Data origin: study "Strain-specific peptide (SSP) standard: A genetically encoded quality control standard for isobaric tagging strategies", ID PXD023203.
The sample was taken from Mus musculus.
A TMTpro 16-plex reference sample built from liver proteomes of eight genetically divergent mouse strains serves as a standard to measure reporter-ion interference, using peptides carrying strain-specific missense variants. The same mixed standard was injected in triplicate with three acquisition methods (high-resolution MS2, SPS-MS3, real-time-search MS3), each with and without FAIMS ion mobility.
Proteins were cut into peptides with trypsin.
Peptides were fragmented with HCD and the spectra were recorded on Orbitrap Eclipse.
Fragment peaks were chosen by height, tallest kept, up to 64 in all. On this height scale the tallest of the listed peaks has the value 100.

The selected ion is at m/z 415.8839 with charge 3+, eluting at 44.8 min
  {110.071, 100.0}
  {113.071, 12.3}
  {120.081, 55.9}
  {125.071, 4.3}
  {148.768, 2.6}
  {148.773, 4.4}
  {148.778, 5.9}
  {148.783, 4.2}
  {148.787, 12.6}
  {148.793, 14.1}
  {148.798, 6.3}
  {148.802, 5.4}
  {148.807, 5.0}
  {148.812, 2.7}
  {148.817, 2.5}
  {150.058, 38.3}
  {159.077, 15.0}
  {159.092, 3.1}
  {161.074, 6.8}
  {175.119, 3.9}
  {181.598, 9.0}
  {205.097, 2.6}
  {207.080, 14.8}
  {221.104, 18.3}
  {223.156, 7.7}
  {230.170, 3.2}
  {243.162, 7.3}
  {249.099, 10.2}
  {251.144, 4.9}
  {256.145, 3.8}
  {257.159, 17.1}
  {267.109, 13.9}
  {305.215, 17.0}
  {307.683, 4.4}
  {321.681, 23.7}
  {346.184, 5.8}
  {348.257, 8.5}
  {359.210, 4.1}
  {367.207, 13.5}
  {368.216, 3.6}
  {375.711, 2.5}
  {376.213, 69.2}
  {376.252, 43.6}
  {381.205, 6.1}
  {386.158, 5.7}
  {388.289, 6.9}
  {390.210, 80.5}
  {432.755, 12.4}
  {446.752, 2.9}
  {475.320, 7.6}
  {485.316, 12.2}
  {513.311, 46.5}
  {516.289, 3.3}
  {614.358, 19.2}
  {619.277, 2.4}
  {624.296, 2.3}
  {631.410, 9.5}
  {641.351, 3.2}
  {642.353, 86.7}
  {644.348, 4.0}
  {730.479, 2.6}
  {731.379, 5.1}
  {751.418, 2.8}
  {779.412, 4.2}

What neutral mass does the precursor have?
1244.630 Da, where the mass equals 3 times (m/z − 1.00728).

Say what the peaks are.
y1 at 150.058; y2 at 207.080; b1 at 376.252; b2 at 513.311; b2(2+) at 257.159; b3 at 642.353; b3(2+) at 321.681; b4 at 779.412; b4(2+) at 390.210; b5(2+) at 446.752; b4-H2O(2+) at 381.205; a1 at 348.257; a2 at 485.316; a3 at 614.358; a4 at 751.418; FG internal at 205.097; HE-H2O internal at 249.099; HE internal at 267.109; immonium H at 110.071; immonium F at 120.081; intact tag at 305.215

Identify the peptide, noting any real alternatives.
{"[TMTpro]-AHEHIFGM": "high"}

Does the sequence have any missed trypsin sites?
No missed cleavages.